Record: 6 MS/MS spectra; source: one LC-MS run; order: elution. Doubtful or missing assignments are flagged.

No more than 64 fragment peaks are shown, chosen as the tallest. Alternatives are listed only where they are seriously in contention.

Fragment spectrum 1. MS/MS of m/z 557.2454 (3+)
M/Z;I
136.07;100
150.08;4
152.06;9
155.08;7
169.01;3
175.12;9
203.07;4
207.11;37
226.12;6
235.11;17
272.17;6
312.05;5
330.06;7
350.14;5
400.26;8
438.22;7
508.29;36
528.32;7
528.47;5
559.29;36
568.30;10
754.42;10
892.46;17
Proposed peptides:
1) YADSPGASS[Phospho]PEQPKR | moderate, 65%
2) YADSPGAS[Phospho]SPEQPKR | very low, 20%
3) YADS[Phospho]PGASSPEQPKR | very low, 10%
Too few site-determining ions to place the modification firmly.
Neutral mass: 1668.714 Da
Annotation (first sequence): 175.12 = y1, 207.11 = a2, 226.12 = int PGA, 235.11 = b2, 350.14 = b3, 400.26 = y3, 528.32 = y4, 568.30 = y11-H3PO4++, 754.42 = y6

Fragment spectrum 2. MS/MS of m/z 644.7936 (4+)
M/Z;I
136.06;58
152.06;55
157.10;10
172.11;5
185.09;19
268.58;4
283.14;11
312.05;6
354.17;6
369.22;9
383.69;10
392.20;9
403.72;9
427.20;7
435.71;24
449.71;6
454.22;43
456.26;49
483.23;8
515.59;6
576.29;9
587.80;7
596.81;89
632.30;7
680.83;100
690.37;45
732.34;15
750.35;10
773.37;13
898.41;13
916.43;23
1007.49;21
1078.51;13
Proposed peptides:
1) EPRPNSS[Phospho]PSPSPGQASETPHPRPS | low, 40%
2) EPRPNSSPS[Phospho]PSPGQASETPHPRPS | very low, 25%
3) EPRPNSSPSPS[Phospho]PGQASETPHPRPS | very low, 15%
4) EPRPNS[Phospho]SPSPSPGQASETPHPRPS | very low, 10%
Too few site-determining ions to place the modification firmly.
Neutral mass: 2575.145 Da
Annotation (first sequence): 185.09 = y2-H2O, 283.14 = int PGQ, 354.17 = int PGQA, 454.22 = y13+++, 456.26 = y4, 515.59 = y15+++, 576.29 = b5-H2O, 632.30 = y12++, 680.83 = y13++, 690.37 = y6, 750.35 = b7-H3PO4, 1007.49 = y9

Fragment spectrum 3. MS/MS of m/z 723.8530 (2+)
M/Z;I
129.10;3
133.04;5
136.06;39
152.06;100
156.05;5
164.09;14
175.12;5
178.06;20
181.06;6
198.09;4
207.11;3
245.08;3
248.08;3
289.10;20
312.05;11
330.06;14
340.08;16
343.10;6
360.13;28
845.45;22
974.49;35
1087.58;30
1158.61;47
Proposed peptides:
1) C[Carbamidomethyl]QALEENNLSLR | high, 90%
Mods: carbamidomethylation on C1 | Elemental formula: C58H99N19O22S | Explained intensity: 45% | Bond coverage: 5 of 11 | Neutral mass: 1445.691 Da
Annotation: 133.04 = a1, 175.12 = y1, 289.10 = b2, 343.10 = b3-NH3, 360.13 = b3, 845.45 = y7, 974.49 = y8, 1087.58 = y9, 1158.61 = y10

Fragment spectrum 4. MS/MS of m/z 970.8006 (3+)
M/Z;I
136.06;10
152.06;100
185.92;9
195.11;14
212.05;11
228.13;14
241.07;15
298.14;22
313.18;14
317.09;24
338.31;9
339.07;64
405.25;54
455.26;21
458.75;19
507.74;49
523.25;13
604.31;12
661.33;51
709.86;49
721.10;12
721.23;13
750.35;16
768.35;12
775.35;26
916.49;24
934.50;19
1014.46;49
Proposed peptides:
1) ATAPEAPSPPSADVNSPPPLPPPTS[Phospho]PGGPK | low, 50%
2) ATAPEAPSPPSADVNSPPPLPPPT[Phospho]SPGGPK | very low, 10%
3) something else | low, 40%
Too few site-determining ions to place the modification firmly.
Neutral mass: 2909.380 Da
Annotation (first sequence): 228.13 = y5++, 298.14 = int APE, 405.25 = int PPPL, 455.26 = y5, 458.75 = y10-H3PO4++, 507.74 = y10++, 523.25 = b6-H2O, 661.33 = y13++, 709.86 = y14++, 916.49 = y10-H3PO4, 1014.46 = y10

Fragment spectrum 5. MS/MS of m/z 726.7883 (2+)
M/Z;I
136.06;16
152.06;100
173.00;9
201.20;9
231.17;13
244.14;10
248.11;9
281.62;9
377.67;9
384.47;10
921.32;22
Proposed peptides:
1) RSSFS[Phospho]M[Oxidation]EEGDVL | low, 40%
2) RSS[Phospho]FSM[Oxidation]EEGDVL | low, 40%
3) RS[Phospho]SFSM[Oxidation]EEGDVL | very low, 10%
Too few site-determining ions to place the modification firmly.
Neutral mass: 1451.562 Da
Annotation (first sequence): 231.17 = y2, 244.14 = b2, 921.32 = b7

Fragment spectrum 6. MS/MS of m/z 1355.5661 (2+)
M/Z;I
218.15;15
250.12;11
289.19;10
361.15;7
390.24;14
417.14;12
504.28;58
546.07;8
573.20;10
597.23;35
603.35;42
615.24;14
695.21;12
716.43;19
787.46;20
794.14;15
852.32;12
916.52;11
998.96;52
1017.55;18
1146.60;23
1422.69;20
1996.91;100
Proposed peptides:
1) MSES[Phospho]PTPC[Carbamidomethyl]SGSSFEETEALVNTAAK | moderate, 65%
2) MSESPT[Phospho]PC[Carbamidomethyl]SGSSFEETEALVNTAAK | very low, 15%
3) MS[Phospho]ESPTPC[Carbamidomethyl]SGSSFEETEALVNTAAK | very low, 10%
Too few site-determining ions to place the modification firmly.
Neutral mass: 2709.118 Da
Annotation (first sequence): 218.15 = y2, 289.19 = y3, 390.24 = y4, 417.14 = b4-H3PO4, 504.28 = y5, 603.35 = y6, 615.24 = b6-H3PO4, 695.21 = b6-H2O, 716.43 = y7, 787.46 = y8, 916.52 = y9, 1017.55 = y10, 1146.60 = y11, 1422.69 = y13

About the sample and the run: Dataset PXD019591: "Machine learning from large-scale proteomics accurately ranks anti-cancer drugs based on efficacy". This one is from Homo sapiens. Sample details: material: cancer cell line. Proteins were proteolysed with trypsin. Spectrometer: Q Exactive Plus.